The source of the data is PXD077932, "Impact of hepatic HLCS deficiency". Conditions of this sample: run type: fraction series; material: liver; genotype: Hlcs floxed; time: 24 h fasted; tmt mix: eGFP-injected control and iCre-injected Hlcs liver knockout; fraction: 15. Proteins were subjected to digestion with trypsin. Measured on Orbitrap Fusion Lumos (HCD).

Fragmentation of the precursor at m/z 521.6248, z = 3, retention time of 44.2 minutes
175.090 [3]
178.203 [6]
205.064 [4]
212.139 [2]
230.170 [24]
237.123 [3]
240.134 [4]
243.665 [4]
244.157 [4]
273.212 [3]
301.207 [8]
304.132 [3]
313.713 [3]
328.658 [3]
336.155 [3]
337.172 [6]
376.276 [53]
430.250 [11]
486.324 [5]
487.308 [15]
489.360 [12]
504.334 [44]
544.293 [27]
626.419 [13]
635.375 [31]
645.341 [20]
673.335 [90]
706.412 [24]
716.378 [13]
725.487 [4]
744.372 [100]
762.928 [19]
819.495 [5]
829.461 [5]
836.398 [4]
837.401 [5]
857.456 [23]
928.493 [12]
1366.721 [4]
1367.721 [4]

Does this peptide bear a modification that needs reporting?
Yes: a TMT 6/10/11-plex tag on the N-terminus and a TMT 6/10/11-plex tag on K10.

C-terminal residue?
K, lysine.

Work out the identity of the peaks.
744.37: b5+, 673.34: b4+, 376.28: y1+, 504.33: y2+, 635.38: y3+, 544.29: b3+, 706.41: y4+, 230.17: whole tag, 857.46: b6+, 645.34: a4+, 487.31: y2-NH3+, 716.38: a5+, 928.49: b7+, 430.25: b2+, 301.21: b1+, 829.46: a6+, 819.50: y5+, 486.32: y2-H2O+, 244.16: y2-NH3++, 273.21: a1+

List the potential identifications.
(tmt)-AENEALAMQK(tmt), probability 0.99

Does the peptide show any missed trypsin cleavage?
Missed sites: 0.

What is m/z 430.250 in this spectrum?
That's b2+ at m/z 430.250, in other words the first 2 residues (AE), charge 1+.

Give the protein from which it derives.
B-cell receptor-associated protein 31 (Bcap31, Q61335), residues 204 to 213.